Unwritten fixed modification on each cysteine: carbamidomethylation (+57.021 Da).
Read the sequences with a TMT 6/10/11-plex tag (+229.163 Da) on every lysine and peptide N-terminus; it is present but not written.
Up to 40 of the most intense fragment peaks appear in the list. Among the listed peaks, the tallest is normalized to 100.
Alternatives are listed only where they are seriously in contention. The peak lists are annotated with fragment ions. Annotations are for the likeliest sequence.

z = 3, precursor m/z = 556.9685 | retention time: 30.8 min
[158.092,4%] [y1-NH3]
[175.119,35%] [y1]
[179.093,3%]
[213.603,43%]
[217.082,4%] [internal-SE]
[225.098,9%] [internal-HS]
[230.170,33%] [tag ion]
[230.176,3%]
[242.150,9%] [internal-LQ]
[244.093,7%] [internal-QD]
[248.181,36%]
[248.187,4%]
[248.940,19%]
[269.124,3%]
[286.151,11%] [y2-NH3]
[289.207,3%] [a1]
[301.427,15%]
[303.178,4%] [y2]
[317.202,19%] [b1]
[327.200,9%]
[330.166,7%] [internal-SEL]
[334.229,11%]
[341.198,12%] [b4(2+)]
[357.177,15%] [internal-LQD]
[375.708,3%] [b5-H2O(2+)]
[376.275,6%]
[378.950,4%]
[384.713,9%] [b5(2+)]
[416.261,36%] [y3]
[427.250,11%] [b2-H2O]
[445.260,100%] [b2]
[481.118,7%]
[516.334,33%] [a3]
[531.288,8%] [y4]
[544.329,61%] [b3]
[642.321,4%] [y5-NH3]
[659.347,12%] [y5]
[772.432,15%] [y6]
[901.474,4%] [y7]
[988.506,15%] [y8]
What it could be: {"SQVHSELQDLQR": "confident, 99%"}
Modifications: only the fixed ones; Theoretical neutral mass: 1667.8794 Da; Mass error: +2.6 ppm; Share of listed intensity explained: 75%; Cleavages seen: 11 of 11; Protein's organism: Mus musculus; Observed mass: 1667.884 Da; Order taken from the database: none

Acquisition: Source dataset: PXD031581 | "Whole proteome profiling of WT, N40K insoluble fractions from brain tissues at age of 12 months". The sample derives from Mus musculus. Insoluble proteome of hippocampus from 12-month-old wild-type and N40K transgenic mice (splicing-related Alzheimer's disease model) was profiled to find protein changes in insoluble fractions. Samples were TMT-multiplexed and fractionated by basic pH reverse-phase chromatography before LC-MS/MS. Sample details: run type: fraction series; material: hippocampus; time: 12 months of age; extract: RIPA-insoluble fraction (8 M urea, 2% SDS); tmt mix: wild type and N40K transgenic; fraction: 28. Proteolysis was carried out with trypsin. MS2 spectra: HCD, acquired on Q Exactive HF.